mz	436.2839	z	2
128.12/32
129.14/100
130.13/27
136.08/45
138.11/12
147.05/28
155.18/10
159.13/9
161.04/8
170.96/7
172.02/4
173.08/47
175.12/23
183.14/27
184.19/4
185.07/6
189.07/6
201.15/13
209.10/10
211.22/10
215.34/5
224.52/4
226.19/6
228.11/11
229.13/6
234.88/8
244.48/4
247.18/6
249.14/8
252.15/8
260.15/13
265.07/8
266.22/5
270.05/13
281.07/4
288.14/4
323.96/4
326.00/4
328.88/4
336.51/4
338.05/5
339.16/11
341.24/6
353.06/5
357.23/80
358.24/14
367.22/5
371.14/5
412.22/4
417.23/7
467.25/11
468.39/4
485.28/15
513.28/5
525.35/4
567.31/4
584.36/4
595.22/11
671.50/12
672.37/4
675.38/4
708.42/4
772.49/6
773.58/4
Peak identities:
129.14	y1-H2O
147.05	y1
173.08	a2
183.14	b2-H2O
201.15	b2
260.15	y2 or a3
270.05	b3-H2O
288.14	b3
339.16	y3-H2O
357.23	y3
358.24	y3 iso1
485.28	y4
567.31	y5-NH3
595.22	b6-NH3
671.50	y6
672.37	y6 iso1
708.42	b7-NH3
772.49	y7
Proposed sequence: VTSVKPLK
Assignment confidence: 99%
Modifications: none | Molecular formula: C40H74N10O11 | Precursor mass error: -0.7 ppm | Share of listed intensity explained: 51% | Protein: Protein FAM110B (Fam110b, Q5BJX5) | Residues: 205-212 | Protein's organism: Rattus norvegicus | Order not shown by the fragments: P6-L7

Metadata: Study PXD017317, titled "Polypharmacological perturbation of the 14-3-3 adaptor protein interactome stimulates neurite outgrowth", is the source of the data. The sample under study is from Rattus norvegicus. E18 rat cortical neurons (7 DIV) lysed; GST-14-3-3ε WT or K49E pull-down with FC-A, FC-NCPC or ethanol; acid elution, tryptic digestion, StageTip desalting; nanoLC Orbitrap Fusion DDA, HCD, ion-trap MS2. Sample conditions: material: cortical neuron lysate; time: 7 days in vitro; extract: GST-14-3-3 epsilon pull-down. The protease here was trypsin. Measured on Orbitrap Fusion. Expect fragment mass errors of up to 0.5 m/z.